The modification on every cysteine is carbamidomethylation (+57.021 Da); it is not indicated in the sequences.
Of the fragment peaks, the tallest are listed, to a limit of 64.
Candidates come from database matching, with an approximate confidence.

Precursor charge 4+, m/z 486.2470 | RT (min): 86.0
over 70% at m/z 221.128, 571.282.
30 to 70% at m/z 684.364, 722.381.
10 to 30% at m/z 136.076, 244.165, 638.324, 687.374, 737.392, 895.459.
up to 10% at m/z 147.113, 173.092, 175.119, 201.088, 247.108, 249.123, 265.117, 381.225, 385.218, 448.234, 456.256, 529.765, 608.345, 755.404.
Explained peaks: [(147.113, "y1 +K"), (244.165, "y2 +P"), (381.225, "y3 +H"), (638.324, "y5 +EQ"), (737.392, "y6 +V"), (895.459, "y8 +GT"), (448.234, "y8++"), (529.765, "y9++ +Y"), (385.218, "b3 +RVE"), (456.256, "b4 +A"), (571.282, "b5 +D"), (684.364, "b6 +L"), (755.404, "b7 +A"), (173.092, "internal EA-CO"), (201.088, "internal EA"), (136.076, "Y immonium")]
Candidates, best first:
1) RVEADLAEYGTVEQHPK (high)
PTMs: none; Chemical formula: C84H132N24O29; Calculated mass: 1940.9592 Da; Bonds covered: 12 of 16; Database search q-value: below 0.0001; Source protein: Translation initiation factor IF-3 (infC, Q88K26); Location: 151-167; Taxon: Pseudomonas putida; Neutral mass: 1940.959 Da; Residues the ladder does not order: R1-E3, G10-T11, E13-Q14

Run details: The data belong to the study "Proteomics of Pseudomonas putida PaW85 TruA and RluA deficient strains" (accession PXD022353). The sample was prepared from Pseudomonas putida KT2440. Sample conditions: strain: PaW85 (KT2440 isogenic); material: whole cells; genotype: wild type; medium: M9 glucose + casamino acids; time: mid-log phase. Digestion protease: trypsin. Spectrometer: LTQ Orbitrap XL.